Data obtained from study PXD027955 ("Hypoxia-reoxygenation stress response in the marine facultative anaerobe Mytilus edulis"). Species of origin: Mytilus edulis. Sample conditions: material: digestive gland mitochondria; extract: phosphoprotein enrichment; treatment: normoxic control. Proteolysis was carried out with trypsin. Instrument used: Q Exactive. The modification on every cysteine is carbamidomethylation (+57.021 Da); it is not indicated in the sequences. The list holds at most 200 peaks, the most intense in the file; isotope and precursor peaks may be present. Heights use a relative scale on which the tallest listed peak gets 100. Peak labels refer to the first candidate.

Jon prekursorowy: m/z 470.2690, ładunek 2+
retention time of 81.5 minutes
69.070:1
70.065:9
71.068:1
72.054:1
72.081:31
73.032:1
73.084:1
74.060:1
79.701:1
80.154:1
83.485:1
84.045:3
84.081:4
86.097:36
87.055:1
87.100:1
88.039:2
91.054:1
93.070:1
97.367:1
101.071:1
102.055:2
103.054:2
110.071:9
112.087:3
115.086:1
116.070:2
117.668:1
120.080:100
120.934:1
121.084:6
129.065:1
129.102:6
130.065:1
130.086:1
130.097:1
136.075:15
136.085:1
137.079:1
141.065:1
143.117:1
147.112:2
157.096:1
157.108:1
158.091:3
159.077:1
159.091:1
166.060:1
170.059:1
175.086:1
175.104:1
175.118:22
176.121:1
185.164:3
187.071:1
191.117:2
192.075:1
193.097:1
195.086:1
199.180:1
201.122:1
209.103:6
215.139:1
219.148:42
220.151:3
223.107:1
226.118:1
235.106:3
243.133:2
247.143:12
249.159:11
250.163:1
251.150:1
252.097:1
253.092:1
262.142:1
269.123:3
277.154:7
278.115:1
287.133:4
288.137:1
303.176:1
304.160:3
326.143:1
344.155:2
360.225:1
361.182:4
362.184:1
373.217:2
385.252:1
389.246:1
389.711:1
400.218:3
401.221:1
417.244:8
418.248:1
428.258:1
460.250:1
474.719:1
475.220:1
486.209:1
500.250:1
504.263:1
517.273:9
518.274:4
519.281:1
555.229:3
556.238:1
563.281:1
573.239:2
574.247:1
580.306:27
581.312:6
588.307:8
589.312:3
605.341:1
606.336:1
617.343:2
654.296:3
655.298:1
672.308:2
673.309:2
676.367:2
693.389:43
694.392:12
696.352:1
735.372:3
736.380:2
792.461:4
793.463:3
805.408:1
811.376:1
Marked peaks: 120.080 imm(F), 693.389 y5, 219.148 a2, 86.097 imm(L/I), 72.081 imm(V), 580.306 y4, 175.118 y1, 136.075 imm(Y), 247.143 b2, 694.392 y5+i, 249.159 internal-IY-28, 417.244 y3, 277.154 internal-IY, 121.084 imm(F)+i, 581.312 y4+i, 287.133 y2-17, 792.461 y6, 158.091 y1-17, 84.045 imm(E-18), 220.151 a2+i, 400.218 y3-17, 793.463 y6+i, 112.087 imm(R-17), 304.160 y2, 676.367 y5-17, 243.133 internal-IE, 102.055 imm(E), 418.248 y3+i, 87.100 imm(L/I)+i, 563.281 y4-17, 137.079 imm(Y)+i, 73.084 imm(V)+i, 401.221 y3-17+i, 215.139 internal-IE-28, 360.225 b3, 157.108 y1-18, 519.281 internal-IYIE, 250.163 internal-IY-28+i, 288.137 y2-17+i, 176.121 y1+i
Top candidate: FVIYIER - 0.99
Modifications: none | Chemical formula: C46H70N10O11 | Monoisotopic mass: 938.5226 Da | Error: +1.0 ppm | Cleavages seen: 6 of 6 | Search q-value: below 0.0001 | Neutral mass: 938.523 Da